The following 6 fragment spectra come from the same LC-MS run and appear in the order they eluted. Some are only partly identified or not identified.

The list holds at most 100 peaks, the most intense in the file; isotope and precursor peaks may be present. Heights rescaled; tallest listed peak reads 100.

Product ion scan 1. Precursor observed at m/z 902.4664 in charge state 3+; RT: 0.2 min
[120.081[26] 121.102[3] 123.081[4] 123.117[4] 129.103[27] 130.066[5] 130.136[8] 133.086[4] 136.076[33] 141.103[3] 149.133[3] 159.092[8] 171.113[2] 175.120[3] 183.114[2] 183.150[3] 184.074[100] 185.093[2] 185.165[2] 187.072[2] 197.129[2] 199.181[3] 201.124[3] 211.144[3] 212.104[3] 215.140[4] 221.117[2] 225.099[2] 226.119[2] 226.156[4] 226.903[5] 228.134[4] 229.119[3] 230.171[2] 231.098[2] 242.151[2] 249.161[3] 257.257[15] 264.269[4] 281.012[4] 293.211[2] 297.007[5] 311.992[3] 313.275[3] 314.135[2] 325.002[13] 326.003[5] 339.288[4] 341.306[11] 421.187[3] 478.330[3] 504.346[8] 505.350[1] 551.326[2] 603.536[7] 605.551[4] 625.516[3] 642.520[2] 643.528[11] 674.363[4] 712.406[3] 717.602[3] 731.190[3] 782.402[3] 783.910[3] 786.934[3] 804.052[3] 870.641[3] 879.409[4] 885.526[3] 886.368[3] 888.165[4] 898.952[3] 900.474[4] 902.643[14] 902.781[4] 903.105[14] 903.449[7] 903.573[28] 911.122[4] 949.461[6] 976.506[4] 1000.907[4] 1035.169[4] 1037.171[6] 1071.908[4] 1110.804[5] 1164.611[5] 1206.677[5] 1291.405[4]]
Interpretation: no confident match

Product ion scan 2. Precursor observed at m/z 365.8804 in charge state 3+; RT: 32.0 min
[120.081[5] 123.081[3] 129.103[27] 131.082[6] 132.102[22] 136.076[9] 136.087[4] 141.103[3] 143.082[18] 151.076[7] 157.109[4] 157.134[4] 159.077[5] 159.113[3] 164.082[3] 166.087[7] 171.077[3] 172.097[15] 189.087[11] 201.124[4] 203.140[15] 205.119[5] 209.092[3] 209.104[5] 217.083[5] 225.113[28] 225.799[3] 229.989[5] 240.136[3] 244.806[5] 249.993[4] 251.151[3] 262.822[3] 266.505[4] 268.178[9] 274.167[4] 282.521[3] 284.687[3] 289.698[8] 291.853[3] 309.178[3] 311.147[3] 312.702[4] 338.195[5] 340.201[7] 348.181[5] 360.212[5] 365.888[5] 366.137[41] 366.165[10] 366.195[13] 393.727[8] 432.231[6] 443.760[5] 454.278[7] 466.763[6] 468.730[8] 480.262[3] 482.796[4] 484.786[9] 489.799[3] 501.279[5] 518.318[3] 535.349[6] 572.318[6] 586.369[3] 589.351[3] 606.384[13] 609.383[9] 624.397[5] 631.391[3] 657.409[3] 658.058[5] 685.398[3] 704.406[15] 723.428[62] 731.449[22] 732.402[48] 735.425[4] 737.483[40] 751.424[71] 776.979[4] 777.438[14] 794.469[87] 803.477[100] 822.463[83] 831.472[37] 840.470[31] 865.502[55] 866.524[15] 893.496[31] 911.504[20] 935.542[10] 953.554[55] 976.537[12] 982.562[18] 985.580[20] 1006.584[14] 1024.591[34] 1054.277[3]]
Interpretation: AASEKRLHAL
ID confidence: confident, 99%
Assignments:
132.102,y1
143.082,b2
203.140,y2
340.201,y3
501.279,internal SEKR
535.349,internal KRLH
609.383,y5
737.483,y6
865.502,a8
866.524,y7
893.496,b8
935.542,y8-H2O
953.554,y8
1006.584,y9-H2O
1024.591,y9

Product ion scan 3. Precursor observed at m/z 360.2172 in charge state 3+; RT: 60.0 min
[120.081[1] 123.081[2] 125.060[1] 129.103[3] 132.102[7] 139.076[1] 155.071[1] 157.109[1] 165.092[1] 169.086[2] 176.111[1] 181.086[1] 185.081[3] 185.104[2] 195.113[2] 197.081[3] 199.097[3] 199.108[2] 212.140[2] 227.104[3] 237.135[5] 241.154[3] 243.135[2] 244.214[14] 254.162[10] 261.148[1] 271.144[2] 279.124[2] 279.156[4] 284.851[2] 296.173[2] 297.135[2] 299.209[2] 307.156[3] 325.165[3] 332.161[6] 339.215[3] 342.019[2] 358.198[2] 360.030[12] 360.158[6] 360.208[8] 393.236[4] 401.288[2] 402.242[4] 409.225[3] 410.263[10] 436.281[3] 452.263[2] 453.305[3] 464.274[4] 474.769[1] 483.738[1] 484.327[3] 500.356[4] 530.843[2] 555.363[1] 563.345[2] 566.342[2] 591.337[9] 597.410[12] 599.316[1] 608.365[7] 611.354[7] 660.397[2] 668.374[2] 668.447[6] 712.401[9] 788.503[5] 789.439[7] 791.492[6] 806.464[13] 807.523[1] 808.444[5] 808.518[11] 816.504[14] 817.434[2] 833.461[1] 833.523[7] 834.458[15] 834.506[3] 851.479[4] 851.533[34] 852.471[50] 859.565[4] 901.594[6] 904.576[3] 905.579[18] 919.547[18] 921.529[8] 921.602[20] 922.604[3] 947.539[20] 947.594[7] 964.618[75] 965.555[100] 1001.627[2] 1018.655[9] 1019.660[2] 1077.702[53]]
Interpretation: LPRTPRPEL
ID confidence: probable, 90%
Assignments:
132.102,y1
243.135,y2-H2O
261.148,y2
358.198,y3
452.263,internal PRTP
474.769,y8-NH3^2+
608.365,internal PRTPR
611.354,y5
712.401,y6
851.479,y7-NH3
919.547,a8
947.539,b8
965.555,y8
Looks chimeric with: RPRAPVRLL (3+, m/z 359.90): b2 254.162, y3 401.288, b3 410.263, y4 500.356, y5 597.410, y6 668.447, b7 833.523, y8 921.602

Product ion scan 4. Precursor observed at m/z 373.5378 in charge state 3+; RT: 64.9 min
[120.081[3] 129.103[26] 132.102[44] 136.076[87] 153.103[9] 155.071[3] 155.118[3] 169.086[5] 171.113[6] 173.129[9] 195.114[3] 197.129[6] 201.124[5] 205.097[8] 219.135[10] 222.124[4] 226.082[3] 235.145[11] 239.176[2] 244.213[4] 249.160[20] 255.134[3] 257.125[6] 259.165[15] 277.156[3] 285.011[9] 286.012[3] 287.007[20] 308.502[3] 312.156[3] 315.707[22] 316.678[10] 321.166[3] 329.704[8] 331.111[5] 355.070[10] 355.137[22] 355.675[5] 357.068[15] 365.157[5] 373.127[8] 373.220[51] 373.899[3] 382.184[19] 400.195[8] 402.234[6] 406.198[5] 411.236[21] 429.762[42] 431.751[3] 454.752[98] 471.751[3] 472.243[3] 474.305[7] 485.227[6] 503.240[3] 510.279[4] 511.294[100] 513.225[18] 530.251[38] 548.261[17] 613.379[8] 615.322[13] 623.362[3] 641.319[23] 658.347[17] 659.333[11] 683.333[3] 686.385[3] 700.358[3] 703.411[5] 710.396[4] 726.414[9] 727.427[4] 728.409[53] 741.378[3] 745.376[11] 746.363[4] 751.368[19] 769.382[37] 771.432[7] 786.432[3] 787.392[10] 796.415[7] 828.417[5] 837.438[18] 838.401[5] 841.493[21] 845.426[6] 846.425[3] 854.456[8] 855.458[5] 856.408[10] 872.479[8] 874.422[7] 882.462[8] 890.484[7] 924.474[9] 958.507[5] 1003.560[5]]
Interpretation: no reliable match

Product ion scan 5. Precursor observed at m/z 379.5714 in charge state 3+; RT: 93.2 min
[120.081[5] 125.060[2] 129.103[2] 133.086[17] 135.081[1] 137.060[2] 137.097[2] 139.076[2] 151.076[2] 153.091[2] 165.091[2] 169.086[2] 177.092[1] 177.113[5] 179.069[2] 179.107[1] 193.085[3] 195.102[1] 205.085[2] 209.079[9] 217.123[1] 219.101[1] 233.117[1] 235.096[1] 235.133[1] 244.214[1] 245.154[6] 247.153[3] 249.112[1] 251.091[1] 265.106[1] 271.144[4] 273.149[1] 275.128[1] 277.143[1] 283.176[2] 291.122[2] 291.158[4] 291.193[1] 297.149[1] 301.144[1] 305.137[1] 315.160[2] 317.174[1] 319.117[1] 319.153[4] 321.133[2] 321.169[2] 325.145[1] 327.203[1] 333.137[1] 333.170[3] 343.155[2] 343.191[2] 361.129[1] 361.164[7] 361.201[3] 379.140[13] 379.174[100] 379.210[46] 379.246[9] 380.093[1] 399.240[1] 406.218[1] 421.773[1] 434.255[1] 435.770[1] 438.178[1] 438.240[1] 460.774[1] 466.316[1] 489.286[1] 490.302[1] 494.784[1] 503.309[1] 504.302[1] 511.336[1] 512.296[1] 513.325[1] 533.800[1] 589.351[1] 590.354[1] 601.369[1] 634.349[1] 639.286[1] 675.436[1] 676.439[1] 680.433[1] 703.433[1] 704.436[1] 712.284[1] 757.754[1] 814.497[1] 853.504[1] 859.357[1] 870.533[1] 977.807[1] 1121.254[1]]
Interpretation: none found

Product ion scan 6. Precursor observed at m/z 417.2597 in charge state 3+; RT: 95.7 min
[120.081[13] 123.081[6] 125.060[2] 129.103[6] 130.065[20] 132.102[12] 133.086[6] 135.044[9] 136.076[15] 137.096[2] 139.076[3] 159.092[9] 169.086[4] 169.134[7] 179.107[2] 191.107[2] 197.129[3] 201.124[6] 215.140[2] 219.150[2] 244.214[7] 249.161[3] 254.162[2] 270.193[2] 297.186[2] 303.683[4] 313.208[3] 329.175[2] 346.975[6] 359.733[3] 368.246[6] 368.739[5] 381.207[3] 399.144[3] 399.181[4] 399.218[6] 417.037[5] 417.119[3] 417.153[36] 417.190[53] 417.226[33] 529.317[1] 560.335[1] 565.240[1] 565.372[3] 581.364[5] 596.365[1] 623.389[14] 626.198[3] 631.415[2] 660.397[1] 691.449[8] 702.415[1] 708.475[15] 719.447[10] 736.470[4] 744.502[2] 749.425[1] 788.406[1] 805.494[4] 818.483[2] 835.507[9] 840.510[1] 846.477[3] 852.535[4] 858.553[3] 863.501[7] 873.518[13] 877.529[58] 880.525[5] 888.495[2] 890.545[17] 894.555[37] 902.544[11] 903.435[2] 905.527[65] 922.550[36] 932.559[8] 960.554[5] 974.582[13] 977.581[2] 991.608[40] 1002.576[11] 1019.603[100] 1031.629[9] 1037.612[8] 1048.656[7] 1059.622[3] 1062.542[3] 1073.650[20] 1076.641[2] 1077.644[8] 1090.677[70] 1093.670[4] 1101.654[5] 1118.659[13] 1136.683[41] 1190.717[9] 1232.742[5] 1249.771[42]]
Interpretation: RPRGRLWPVL
ID confidence: confident, 99%
Assignments:
132.102,y1
159.092,imm. W
254.162,b2
303.683,b5-NH3^2+
359.733,b6-H2O^2+
368.739,b6^2+
623.389,b5
708.475,a6
719.447,b6-NH3
736.470,b6
840.510,y7
894.555,a7
905.527,b7-NH3
922.550,b7
991.608,a8
1002.576,b8-NH3
1019.603,b8
1076.641,y9-NH3
1093.670,y9
1101.654,b9-NH3
1249.771,precursor

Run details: The sample was sourced from Homo sapiens. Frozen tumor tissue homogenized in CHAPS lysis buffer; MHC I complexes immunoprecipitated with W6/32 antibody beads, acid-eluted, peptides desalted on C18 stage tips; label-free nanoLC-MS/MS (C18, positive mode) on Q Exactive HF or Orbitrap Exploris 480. Sample conditions: material: lung tumor tissue; clinical group: non-small cell lung carcinoma; extract: MHC class I immunoprecipitation (W6/32), eluted peptides. Digestion: none; peptides measured without protease treatment.